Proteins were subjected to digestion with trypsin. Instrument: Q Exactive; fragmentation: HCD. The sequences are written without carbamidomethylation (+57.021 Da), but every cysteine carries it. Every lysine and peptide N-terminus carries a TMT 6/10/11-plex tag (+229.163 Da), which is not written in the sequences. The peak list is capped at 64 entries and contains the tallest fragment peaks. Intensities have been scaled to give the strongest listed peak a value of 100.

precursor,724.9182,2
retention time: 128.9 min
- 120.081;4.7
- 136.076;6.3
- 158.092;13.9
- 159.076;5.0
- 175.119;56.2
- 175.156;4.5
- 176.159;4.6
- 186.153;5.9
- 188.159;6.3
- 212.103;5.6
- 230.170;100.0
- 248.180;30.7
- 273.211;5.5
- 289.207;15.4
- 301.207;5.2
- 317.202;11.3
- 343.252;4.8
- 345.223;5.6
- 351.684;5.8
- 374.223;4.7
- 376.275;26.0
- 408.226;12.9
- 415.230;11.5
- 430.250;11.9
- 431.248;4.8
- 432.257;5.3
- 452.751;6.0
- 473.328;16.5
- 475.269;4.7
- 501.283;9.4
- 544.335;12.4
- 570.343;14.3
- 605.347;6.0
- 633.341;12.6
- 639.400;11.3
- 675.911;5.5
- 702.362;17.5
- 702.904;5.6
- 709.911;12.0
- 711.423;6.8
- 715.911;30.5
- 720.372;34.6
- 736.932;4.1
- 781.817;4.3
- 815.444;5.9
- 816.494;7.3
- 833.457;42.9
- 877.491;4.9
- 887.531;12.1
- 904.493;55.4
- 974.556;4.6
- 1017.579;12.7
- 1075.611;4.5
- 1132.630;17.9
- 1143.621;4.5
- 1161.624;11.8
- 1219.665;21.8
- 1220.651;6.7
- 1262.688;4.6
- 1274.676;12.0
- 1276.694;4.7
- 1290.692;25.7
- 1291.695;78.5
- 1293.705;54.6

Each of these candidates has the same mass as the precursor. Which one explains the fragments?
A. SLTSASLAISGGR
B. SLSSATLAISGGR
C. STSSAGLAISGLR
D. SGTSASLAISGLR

It's D: SGTSASLAISGLR. Looking at matched b and y ions, we get 3 for A, 3 for B, 10 for C and 17 for D.

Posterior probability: 99%
Fragment assignments: y1-NH3+ 158.092 | int GT 159.076 | y1+ 175.119 | cleaved tag 230.170 | a1+ 289.207 | b1+ 317.202 | y3+ 345.223 | b2+ 374.223 | y4-NH3+ 415.230 | y4+ 432.257 | b3+ 475.269 | a5+ 605.347 | b5+ 633.341 | b6-H2O+ 702.362 | prec-H2O++ 715.911 | b6+ 720.372 | b7-H2O+ 815.444 | y8+ 816.494 | b7+ 833.457 | y9+ 887.531 | b8+ 904.493 | y10+ 974.556 | b9+ 1017.579 | y11+ 1075.611 | y12+ 1132.630 | b11-H2O+ 1143.621 | b11+ 1161.624